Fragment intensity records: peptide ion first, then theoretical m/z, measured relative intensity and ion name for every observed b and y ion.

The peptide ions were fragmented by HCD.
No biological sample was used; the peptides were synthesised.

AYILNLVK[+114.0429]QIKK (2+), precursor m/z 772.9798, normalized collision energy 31
147.113[180] y1
235.108[999] b2
275.208[210] y2
348.192[739] b3
388.292[90] y3
461.276[120] b4
485.824[40] y7²⁺
516.350[160] y4
542.846[150] y8²⁺
575.319[130] b5
599.388[420] y9²⁺
655.930[340] y10²⁺
688.403[150] b6
737.461[50] y11²⁺
758.488[380] y5
787.471[50] b7
857.557[529] y6
970.641[350] y7
1029.609[20] b8
1084.684[769] y8
1157.668[40] b9
1197.768[519] y9
1270.752[60] b10
1310.852[80] y10

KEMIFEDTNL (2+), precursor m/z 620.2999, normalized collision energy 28
132.102[460] y1
246.145[430] y2
258.145[220] b2
347.193[90] y3
389.185[200] b3
447.207[40] b7²⁺
462.219[70] y4
497.731[170] b8²⁺
502.269[999] b4
554.753[40] b9²⁺
591.262[60] y5
649.338[539] b5
738.330[130] y6
778.380[500] b6
893.407[589] b7
994.455[500] b8
1108.498[460] b9

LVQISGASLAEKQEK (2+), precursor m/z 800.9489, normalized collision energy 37
147.113[110] y1
213.160[440] b2
276.155[30] y2
341.218[999] b3
404.214[130] y3
454.302[20] b4
530.785[20] y10²⁺
532.309[370] y4
574.301[60] y11²⁺
630.843[20] y12²⁺
661.352[230] y5
694.873[20] y13²⁺
732.389[350] y6
845.473[150] y7
932.505[290] y8
1003.542[130] y9
1060.563[370] y10
1147.595[769] y11
1260.679[300] y12

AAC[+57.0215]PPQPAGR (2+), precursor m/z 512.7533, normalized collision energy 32
143.081[50] b2
175.119[10] y1
232.140[20] y2
303.112[180] b3
313.174[160] y6²⁺
361.701[859] y7²⁺
400.230[210] y4
441.716[110] y8²⁺
528.289[40] y5
625.342[370] y6
722.394[999] y7
882.425[50] y8

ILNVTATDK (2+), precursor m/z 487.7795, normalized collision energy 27
147.113[20] y1
227.175[579] b2
262.140[30] y2
341.218[190] b3
363.187[60] y3
374.695[20] y7²⁺
431.237[70] y8²⁺
434.225[90] y4
440.287[30] b4
535.272[290] y5
634.341[160] y6
748.384[999] y7
861.468[230] y8

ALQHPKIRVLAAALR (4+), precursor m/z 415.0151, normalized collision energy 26
175.119[45] y1
185.128[159] b2
288.203[23] y2
359.240[45] y3
403.271[250] y11³⁺
430.277[45] y4
448.958[386] y12³⁺
491.644[726] y13³⁺
491.830[91] y9²⁺
501.314[45] y5
529.339[885] y14³⁺
555.877[68] y10²⁺
604.404[999] y11²⁺
614.398[23] y6
672.933[114] y12²⁺

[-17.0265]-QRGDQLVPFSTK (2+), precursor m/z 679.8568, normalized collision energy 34
147.113[240] y1
248.160[260] y2
268.140[40] b2
335.193[370] y3
341.169[40] b6²⁺
390.704[50] b7²⁺
439.230[20] b8²⁺
440.189[260] b4
482.261[90] y4
568.247[160] b5
579.314[739] y5
678.382[50] y6
681.331[470] b6
780.400[999] b7
877.453[20] b8
919.525[10] y8
1024.521[130] b9
1111.553[80] b10
1212.601[30] b11

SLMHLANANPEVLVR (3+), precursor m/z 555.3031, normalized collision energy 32
175.119[120] y1
201.123[80] b2
274.187[60] y2
356.721[579] y6²⁺
384.197[40] b7²⁺
387.271[130] y3
419.716[20] b8²⁺
469.223[120] b4
486.340[440] y4
582.307[170] b5
615.382[290] y5
653.344[160] b6
712.435[999] y6
767.387[240] b7
826.478[40] y7
838.424[300] b8
952.467[160] b9

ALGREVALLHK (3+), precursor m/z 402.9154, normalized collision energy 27
147.113[40] y1
185.128[70] b2
255.674[20] y4²⁺
284.172[100] y2
291.192[20] y5²⁺
313.685[10] b6²⁺
397.256[60] y3
398.251[20] b4
510.340[70] y4
511.809[999] y9²⁺
527.294[30] b5
568.351[340] y10²⁺
581.377[90] y5
626.362[90] b6
697.399[60] b7
810.483[20] b8
923.567[10] b9

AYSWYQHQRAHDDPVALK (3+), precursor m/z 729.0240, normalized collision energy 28
147.113[307] y1
235.108[285] b2
260.197[198] y2
322.140[143] b3
331.234[154] y3
508.219[22] b4
527.355[834] y5
561.307[88] y10²⁺
610.783[33] b9²⁺
625.336[154] y11²⁺
642.382[165] y6
646.302[33] b10²⁺
671.282[22] b5
693.865[241] y12²⁺
714.831[77] b11²⁺
757.409[66] y7
757.895[263] y13²⁺
772.345[121] b12²⁺
829.858[999] b13²⁺
839.426[472] y14²⁺
878.385[66] b14²⁺
894.468[22] y8
927.919[198] b15²⁺
932.466[285] y15²⁺
936.400[55] b7
963.438[384] b16²⁺
975.982[922] y16²⁺
1019.980[198] b17²⁺
1057.514[33] y17²⁺
1064.458[22] b8